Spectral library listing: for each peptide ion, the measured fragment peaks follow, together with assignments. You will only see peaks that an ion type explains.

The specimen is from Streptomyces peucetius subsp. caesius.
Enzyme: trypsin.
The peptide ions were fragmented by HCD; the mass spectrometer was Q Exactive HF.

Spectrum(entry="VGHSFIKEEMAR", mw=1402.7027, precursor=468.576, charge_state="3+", x=np.array([110.072, 120.081, 129.103, 158.094, 167.093, 175.119, 195.087, 207.113, 217.098, 225.097, 229.130, 235.107, 246.155, 282.120, 294.156, 372.166, 377.197, 382.188, 506.242, 510.243, 512.270, 528.256, 555.785, 617.269, 635.285, 652.824, 763.376, 876.446, 1023.524, 1110.549]), h=np.array([85, 70, 100, 8, 14, 39, 38, 45, 10, 10, 9, 29, 15, 11, 10, 9, 22, 7, 45, 7, 7, 12, 18, 10, 73, 8, 31, 11, 9, 16]), label=["imm H", "imm F", "a2", "y1-NH3", "internal GH-CO", "y1", "internal GH", "internal SF-CO", "internal SF-H2O", "internal HS", "y2-NH3", "internal SF", "y2", "internal GHS", "b3", "internal HSF", "y3", "y6 2+", "y4", "b5-H2O", "y8 2+", "b5", "y9 2+", "y5-H2O", "y5", "y11 2+", "y6", "y7", "y8", "y9"])
Match probability: 0.99

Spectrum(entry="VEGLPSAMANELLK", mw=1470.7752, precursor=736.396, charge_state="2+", x=np.array([102.055, 129.102, 130.086, 143.118, 147.113, 157.097, 167.081, 169.060, 171.113, 183.149, 185.092, 187.071, 199.181, 201.124, 211.144, 227.175, 229.118, 238.119, 256.128, 260.196, 268.129, 268.165, 286.140, 300.156, 315.129, 357.178, 371.230, 387.173, 399.224, 428.213, 458.208, 470.263, 502.321, 537.287, 616.364, 687.406, 818.449, 889.490, 976.515, 1055.560, 1056.535, 1073.567, 1243.667]), h=np.array([2, 8, 3, 8, 6, 5, 4, 2, 2, 5, 6, 8, 8, 28, 4, 3, 53, 5, 6, 3, 4, 3, 100, 6, 2, 3, 21, 2, 3, 3, 3, 2, 3, 8, 5, 8, 7, 8, 11, 3, 4, 62, 5]), label=["imm E", "y1-H2O", "y1-NH3", "internal GL-CO", "y1", "internal PS-CO", "internal PS-H2O", "internal EG-H2O", "internal GL", "internal LP-CO", "internal PS", "internal EG", "internal LL-CO", "a2", "internal LP", "internal LL", "b2", "internal PSA-H2O", "internal PSA", "y2", "b3-H2O", "internal GLP", "b3", "internal EGL", "internal ANE", "internal NEL", "a4", "internal PSAM", "b4", "internal ANEL", "internal PSAMA", "internal NELL", "y4", "y10 2+", "y5", "y6", "y7", "y8", "y9", "y10-H2O", "y10-NH3", "y10", "y12"])
Match probability: 0.99

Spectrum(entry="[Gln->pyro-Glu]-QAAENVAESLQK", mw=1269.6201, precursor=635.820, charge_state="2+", x=np.array([101.071, 102.056, 129.103, 130.087, 147.113, 155.082, 173.092, 186.124, 201.088, 201.123, 214.120, 226.082, 226.119, 242.150, 244.093, 254.114, 257.161, 258.145, 270.109, 275.171, 288.119, 297.120, 315.130, 355.159, 383.157, 388.261, 475.286, 497.201, 596.266, 604.329, 675.368, 774.437, 888.477]), h=np.array([9, 36, 21, 23, 20, 11, 12, 43, 73, 11, 20, 14, 23, 13, 27, 28, 27, 39, 9, 28, 12, 14, 32, 10, 23, 11, 51, 20, 51, 31, 100, 28, 32]), label=["imm Q", "imm E", "y1-H2O", "y1-NH3", "y1", "a2", "internal AE-CO", "internal NV-CO", "internal AE", "internal SL", "internal NV", "internal EN-H2O", "a3", "internal LQ", "internal EN", "b3", "y2-H2O", "y2-NH3", "internal AES-H2O", "y2", "internal AES", "internal AEN-H2O", "internal AEN", "a4", "b4", "y3", "y4", "b5", "b6", "y5", "y6", "y7", "y8"])
Match probability: 0.99

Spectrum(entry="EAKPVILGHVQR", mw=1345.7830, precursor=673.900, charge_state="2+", x=np.array([101.071, 110.072, 112.088, 158.093, 173.093, 175.119, 183.078, 201.088, 303.180, 310.213, 311.174, 402.248, 411.756, 423.301, 509.811, 539.312, 573.864, 596.327, 664.893, 709.411, 822.495, 904.525, 921.567, 1001.589, 1018.617]), h=np.array([12, 4, 3, 7, 6, 28, 4, 2, 4, 14, 6, 2, 4, 3, 15, 6, 7, 25, 6, 26, 27, 2, 11, 4, 100]), label=["imm Q", "imm H", "imm R-NH3", "y1-NH3", "a2", "y1", "b2-H2O", "b2", "y2", "internal PVI", "b3-H2O", "y3", "y7 2+", "internal PVIL", "y9 2+", "y4", "y10 2+", "y5", "precursor-H2O 2+", "y6", "y7", "y8-NH3", "y8", "y9-NH3", "y9"])
Match probability: 0.99